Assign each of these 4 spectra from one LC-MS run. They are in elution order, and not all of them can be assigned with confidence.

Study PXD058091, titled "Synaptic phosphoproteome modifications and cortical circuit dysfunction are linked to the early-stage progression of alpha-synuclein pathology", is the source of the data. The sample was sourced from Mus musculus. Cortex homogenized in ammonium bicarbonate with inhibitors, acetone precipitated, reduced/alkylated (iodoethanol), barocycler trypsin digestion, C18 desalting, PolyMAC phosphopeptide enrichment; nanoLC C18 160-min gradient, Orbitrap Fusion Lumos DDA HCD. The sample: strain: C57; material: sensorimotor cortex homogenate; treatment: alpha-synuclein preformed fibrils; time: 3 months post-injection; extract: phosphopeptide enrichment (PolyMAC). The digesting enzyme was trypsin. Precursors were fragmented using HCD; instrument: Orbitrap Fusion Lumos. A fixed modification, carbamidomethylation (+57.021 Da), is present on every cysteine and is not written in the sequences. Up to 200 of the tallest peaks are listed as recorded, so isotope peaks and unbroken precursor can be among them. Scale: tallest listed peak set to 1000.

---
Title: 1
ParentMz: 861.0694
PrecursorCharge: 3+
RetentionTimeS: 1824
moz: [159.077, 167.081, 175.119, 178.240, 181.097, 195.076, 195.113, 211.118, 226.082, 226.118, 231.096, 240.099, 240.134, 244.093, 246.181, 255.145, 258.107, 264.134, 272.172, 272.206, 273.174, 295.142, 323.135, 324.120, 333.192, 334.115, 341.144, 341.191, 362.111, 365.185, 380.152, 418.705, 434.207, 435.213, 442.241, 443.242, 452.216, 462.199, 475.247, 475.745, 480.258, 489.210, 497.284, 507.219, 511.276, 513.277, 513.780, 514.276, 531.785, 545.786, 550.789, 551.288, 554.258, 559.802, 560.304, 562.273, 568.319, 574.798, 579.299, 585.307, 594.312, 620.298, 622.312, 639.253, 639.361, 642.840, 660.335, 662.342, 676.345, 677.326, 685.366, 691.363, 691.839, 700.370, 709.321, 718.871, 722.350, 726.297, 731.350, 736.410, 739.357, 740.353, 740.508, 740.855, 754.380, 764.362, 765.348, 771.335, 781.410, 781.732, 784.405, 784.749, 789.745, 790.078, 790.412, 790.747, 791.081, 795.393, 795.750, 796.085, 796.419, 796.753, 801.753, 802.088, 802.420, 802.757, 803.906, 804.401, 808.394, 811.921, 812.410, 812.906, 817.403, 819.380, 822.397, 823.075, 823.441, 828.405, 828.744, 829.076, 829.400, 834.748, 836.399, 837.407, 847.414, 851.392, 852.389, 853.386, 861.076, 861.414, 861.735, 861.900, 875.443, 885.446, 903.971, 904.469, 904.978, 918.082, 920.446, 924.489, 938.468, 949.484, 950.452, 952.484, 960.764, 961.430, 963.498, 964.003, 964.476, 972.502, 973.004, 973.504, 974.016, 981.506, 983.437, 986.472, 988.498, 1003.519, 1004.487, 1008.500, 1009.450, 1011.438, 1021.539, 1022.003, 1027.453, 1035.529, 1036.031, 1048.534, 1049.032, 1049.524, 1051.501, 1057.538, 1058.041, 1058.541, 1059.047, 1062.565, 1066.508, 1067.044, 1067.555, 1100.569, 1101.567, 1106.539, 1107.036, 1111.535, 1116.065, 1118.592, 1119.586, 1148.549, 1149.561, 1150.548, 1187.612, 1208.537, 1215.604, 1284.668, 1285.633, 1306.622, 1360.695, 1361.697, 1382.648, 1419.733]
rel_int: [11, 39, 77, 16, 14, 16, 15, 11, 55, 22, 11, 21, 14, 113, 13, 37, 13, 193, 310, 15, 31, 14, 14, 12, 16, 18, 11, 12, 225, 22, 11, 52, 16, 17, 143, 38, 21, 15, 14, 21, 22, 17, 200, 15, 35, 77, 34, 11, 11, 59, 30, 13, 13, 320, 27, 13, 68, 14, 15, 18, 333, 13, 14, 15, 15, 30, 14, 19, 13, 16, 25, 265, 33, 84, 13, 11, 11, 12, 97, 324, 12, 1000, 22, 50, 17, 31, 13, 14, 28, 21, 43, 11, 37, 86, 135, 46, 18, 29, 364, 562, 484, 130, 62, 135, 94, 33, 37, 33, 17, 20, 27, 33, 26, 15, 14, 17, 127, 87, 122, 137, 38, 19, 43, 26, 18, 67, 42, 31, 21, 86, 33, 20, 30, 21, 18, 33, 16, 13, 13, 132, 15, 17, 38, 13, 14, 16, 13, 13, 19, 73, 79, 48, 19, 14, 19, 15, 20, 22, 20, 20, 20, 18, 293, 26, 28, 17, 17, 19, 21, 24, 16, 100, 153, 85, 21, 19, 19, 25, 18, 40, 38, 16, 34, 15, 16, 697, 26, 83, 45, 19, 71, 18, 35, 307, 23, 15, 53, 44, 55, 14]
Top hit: ARVDHGAEIITQS(ph)PSRSSVAS(ph)PR - low, 50%; alternatively ARVDHGAEIITQS(ph)PSRS(ph)SVASPR - very low, 10%; alternatively ARVDHGAEIIT(ph)QSPSRSSVAS(ph)PR - very low, 10%; alternatively ARVDHGAEIITQS(ph)PS(ph)RSSVASPR - very low, 10%
Peaks accounted for for the leading candidate:
- y1, 175.12
- b2-NH3, 211.12
- y2-NH3, 255.15
- y2, 272.17
- y2 iso1, 273.17
- y3-H3PO4, 341.19
- b8++, 418.71
- b4, 442.24
- b4 iso1, 443.24
- b9++, 475.25
- y10-H3PO4++, 513.28
- y10-H3PO4++ iso1, 513.78
- y10-H3PO4++ iso2, 514.28
- b10++, 531.79
- b5, 579.30
- y7-H3PO4, 685.37
- b8-NH3, 819.38
- prec-H3PO4+++, 828.41
- prec-H3PO4+++ iso1, 828.74
- prec-H3PO4+++ iso2, 829.08
- b8, 836.40
- b8 iso1, 837.41
- b9, 949.48
- y9-NH3, 1009.45
- b10, 1062.57
- b13-H3PO4, 1360.70
- b13-H3PO4 iso1, 1361.70

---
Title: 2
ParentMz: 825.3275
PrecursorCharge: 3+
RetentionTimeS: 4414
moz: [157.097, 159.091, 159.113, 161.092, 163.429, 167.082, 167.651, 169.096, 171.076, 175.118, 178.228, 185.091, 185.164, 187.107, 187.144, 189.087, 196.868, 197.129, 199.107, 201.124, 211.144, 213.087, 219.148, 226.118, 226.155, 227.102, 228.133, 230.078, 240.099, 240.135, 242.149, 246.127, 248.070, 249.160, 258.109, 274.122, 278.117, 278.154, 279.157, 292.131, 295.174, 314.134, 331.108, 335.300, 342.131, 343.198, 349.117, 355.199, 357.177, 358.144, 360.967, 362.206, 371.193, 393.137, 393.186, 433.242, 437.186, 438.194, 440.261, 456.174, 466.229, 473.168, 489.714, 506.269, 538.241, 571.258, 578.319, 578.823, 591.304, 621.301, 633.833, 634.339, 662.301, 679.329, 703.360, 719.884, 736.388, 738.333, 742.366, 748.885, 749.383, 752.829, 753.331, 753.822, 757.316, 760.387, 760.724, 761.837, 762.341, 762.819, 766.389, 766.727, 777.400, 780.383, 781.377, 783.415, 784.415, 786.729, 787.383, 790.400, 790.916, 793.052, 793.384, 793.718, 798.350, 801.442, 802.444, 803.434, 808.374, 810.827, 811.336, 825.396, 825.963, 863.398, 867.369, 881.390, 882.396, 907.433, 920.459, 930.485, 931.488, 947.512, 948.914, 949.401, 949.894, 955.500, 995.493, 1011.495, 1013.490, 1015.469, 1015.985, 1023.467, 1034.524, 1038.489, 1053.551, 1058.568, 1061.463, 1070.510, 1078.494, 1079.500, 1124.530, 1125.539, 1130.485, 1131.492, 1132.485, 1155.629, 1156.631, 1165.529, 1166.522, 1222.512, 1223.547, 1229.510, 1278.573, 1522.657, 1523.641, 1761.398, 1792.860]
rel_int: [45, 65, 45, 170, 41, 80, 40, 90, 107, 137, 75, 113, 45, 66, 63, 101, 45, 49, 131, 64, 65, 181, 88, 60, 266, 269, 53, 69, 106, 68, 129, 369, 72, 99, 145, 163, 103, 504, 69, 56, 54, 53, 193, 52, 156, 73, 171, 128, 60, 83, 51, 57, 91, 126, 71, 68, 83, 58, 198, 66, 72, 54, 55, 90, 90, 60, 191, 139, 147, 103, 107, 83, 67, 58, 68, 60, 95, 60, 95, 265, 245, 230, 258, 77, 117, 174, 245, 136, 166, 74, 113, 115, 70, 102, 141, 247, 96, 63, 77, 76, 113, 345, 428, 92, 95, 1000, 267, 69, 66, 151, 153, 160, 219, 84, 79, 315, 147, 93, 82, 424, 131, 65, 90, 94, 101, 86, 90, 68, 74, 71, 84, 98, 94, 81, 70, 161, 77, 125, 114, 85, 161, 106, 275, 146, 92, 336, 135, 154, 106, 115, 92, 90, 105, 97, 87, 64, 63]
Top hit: TSCLYNDPEMSS(ph)MEKDIDMK - moderate, 75%; alternatively TSCLYNDPEMS(ph)SMEKDIDMK - very low, 15%
Source protein: Protein prune homolog 2 (Prune2, Q52KR3)
Peaks accounted for for the leading candidate:
- a2, 161.09
- b2-H2O, 171.08
- b2, 189.09
- y2, 278.15
- y2 iso1, 279.16
- b3-H2O, 331.11
- b3, 349.12
- y3, 393.19
- y4, 506.27
- y5, 621.30
- y13-H3PO4++, 761.84
- y13-H3PO4++ iso1, 762.34
- y13++, 810.83
- y13++ iso1, 811.34
- y9-H3PO4, 1078.49
- y9-H3PO4 iso1, 1079.50
- y10-H3PO4, 1165.53
- y13-H3PO4, 1522.66

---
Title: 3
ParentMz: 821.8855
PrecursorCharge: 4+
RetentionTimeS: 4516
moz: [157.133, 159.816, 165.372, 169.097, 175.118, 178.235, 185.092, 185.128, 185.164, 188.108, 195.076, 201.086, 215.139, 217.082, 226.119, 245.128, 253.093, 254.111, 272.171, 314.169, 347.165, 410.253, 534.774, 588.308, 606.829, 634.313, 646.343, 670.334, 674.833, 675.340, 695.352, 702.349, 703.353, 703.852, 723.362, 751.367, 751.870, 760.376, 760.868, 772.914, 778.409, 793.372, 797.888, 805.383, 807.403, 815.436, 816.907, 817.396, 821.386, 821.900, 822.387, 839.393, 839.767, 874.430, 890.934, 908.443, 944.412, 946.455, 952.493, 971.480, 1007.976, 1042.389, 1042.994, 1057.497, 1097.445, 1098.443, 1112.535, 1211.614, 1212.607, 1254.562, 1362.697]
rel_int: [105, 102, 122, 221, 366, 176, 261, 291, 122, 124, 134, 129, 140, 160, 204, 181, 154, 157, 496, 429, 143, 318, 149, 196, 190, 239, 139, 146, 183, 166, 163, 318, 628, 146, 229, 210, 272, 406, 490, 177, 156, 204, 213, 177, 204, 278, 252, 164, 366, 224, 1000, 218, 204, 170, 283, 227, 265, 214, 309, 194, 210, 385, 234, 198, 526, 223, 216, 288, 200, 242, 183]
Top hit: SPS(ph)PISTLSHLAGSAGRTDDDAPSLHSETAAR - low, 50%; alternatively SPSPISTLS(ph)HLAGSAGRTDDDAPSLHSETAAR - very low, 20%; alternatively SPSPIS(ph)TLSHLAGSAGRTDDDAPSLHSETAAR - very low, 5%
Peaks accounted for for the leading candidate:
- y1, 175.12
- b2, 185.09
- b3-H3PO4, 254.11
- y10++, 534.77
- y6, 634.31
- b16-H3PO4++, 723.36
- y15++, 793.37
- prec-H2O++++, 817.40
- y27+++, 908.44
- y9, 971.48
- y21++, 1042.99

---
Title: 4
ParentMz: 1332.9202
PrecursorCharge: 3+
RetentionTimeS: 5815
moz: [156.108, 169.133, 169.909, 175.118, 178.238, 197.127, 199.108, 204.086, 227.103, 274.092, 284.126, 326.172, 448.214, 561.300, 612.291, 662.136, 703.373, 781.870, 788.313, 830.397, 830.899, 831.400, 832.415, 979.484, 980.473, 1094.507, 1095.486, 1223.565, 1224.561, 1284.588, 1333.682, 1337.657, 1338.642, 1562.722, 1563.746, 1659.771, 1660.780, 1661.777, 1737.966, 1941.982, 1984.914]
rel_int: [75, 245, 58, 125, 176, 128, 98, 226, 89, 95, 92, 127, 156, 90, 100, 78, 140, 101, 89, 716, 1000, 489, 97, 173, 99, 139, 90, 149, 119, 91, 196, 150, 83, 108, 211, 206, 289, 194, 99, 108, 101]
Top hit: S(ph)NTDSAMVLEEGSPGETQVPVEPPELEDFEAALGTDR - very low, 30%; alternatively SNTDS(ph)AMVLEEGSPGETQVPVEPPELEDFEAALGTDR - very low, 25%; alternatively SNTDSAMVLEEGS(ph)PGETQVPVEPPELEDFEAALGTDR - very low, 25%; alternatively SNT(ph)DSAMVLEEGSPGETQVPVEPPELEDFEAALGTDR - very low, 10%
Peaks accounted for for the leading candidate:
- internal-VP-CO, 169.13
- y1, 175.12
- internal-VP, 197.13
- internal-EP-CO, 199.11
- internal-EP, 227.10
- internal-PGE, 284.13
- internal-PVE, 326.17
- y4, 448.21
- y5, 561.30
- y11++, 612.29
- y7, 703.37
- y14++, 781.87
- b8-H3PO4, 788.31
- y15++, 830.40
- y15++ iso1, 830.90
- y15++ iso2, 831.40
- y8, 832.42
- y9, 979.48
- y10, 1094.51
- y11, 1223.57
- y11 iso1, 1224.56
- y14, 1562.72
- y15, 1659.77
- y15 iso1, 1660.78
- y15 iso2, 1661.78